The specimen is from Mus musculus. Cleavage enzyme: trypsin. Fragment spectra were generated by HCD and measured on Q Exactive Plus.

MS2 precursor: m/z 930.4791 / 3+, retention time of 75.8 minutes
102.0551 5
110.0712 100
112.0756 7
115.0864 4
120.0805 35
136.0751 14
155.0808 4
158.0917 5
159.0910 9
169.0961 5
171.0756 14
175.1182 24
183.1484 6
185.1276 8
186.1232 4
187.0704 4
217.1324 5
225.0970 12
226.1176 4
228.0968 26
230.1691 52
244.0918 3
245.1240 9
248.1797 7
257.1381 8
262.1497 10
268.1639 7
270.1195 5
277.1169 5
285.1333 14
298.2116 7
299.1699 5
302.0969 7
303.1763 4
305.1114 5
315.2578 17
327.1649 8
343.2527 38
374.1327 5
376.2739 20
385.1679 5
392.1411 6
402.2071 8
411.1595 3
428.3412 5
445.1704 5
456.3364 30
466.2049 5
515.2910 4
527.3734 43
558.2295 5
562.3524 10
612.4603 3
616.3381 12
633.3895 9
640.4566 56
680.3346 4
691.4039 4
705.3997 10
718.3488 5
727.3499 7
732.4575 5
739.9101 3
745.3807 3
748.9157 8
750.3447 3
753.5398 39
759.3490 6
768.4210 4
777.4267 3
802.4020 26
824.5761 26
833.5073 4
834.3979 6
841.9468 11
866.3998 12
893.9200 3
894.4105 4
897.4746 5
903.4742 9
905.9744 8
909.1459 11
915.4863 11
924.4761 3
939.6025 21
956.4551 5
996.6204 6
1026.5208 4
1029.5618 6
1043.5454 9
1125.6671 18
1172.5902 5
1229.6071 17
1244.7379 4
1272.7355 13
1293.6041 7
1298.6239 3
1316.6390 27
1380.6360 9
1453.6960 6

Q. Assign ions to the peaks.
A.
y1 +R: 175.1182
y2 +S: 262.1497
y4 +GM[Oxidation]: 466.2049
y6 +TL: 680.3346
y8 +GE: 866.3998
y12: 1293.6041
y13 +S: 1380.6360
y14 2+ +H: 759.3490
b1 +[TMT6plex]-L: 343.2527
b2 +I: 456.3364
b3 +A: 527.3734
b4 +L: 640.4566
b5 +L: 753.5398
b6 +A: 824.5761
b7 +N[Deamidated]: 939.6025
b8 +G: 996.6204
b9 +E: 1125.6671
b10 +F: 1272.7355
b11 2+ +H: 705.3997
b12 2+ +S: 748.9157
b13 2+ +G: 777.4267
b14 2+ +E: 841.9468
b15 2+ +Q: 905.9744
y1-NH3: 158.0917
y2-NH3: 245.1240
y4-CH4SO: 402.2071
y5-CH4SO: 515.2910
y6-CH4SO: 616.3381
y7-CH4SO: 745.3807
y8-CH4SO: 802.4020
y9-CH4SO: 915.4863
y10-CH4SO: 1043.5454
y11-CH4SO: 1172.5902
y12-CH4SO: 1229.6071
y13-CH4SO: 1316.6390
y14-CH4SO: 1453.6960
y14-CH4SO 2+: 727.3499
y14-H2O 2+: 750.3447
b12-H2O 2+: 739.9101
b13-H2O 2+: 768.4210
a1: 315.2578
a2: 428.3412
a4: 612.4603
a10: 1244.7379
prec-CH4SO 3+: 909.1459
prec-H2O 3+: 924.4761
int(IA): 185.1276
int(AN[Deamidated]): 187.0704
int(HS): 225.0970
int(AN[Deamidated]G): 244.0918
int(FH-CO): 257.1381
int(EF): 277.1169
int(FH): 285.1333
int(IAL): 298.2116
int(QLG): 299.1699
int(N[Deamidated]GE): 302.0969
int(HSGE): 411.1595
immonium E: 102.0551
immonium H: 110.0712
immonium F: 120.0805
intact tag: 230.1691

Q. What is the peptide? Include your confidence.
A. [TMT6plex]-LIALLAN[Deamidated]GEFHSGEQLGETLGM[Oxidation]SR
Probability: 99%
Close rivals: nothing close

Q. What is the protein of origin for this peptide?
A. Bifunctional ligase/repressor BirA (birA, P06709, Escherichia coli), residues 10 to 33.

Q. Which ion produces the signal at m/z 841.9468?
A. The ion b14 2+ gives the peak at m/z 841.9468; it corresponds to the first 14 residues (LIALLANGEFHSGE), charge 2+.